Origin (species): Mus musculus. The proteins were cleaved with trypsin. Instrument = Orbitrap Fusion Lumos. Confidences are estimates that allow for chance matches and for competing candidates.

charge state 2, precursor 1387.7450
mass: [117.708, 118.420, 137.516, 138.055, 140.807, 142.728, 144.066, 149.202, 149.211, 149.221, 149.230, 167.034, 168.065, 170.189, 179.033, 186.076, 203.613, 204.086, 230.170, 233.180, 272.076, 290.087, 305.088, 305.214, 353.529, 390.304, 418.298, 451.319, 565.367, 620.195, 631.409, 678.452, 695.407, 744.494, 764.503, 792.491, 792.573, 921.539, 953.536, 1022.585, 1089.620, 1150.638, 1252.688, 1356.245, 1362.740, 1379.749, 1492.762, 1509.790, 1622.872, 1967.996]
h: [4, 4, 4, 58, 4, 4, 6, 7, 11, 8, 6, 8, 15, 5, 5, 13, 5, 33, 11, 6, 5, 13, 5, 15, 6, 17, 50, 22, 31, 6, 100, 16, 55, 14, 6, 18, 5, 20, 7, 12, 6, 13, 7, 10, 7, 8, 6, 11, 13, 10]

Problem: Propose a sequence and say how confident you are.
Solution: [TMTpro]-LFLNETQTQEITEDIPM[Oxidation]K[TMTpro]
ID confidence: very strong, 99%
Close rivals: none in contention

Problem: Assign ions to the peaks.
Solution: 631.41 is y3-64, 695.41 is y3, 418.30 is b1, 565.37 is b2, 451.32 is y1, 921.54 is b5, 792.49 is b4, 390.30 is a1, 678.45 is b3, 305.21 is whole tag, 744.49 is y4-64, 1150.64 is b7, 1022.59 is b6, 1379.75 is b9, 764.50 is a4

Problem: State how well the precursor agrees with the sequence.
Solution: The deviation from the calculated m/z of 1387.7425 is +1.8 ppm.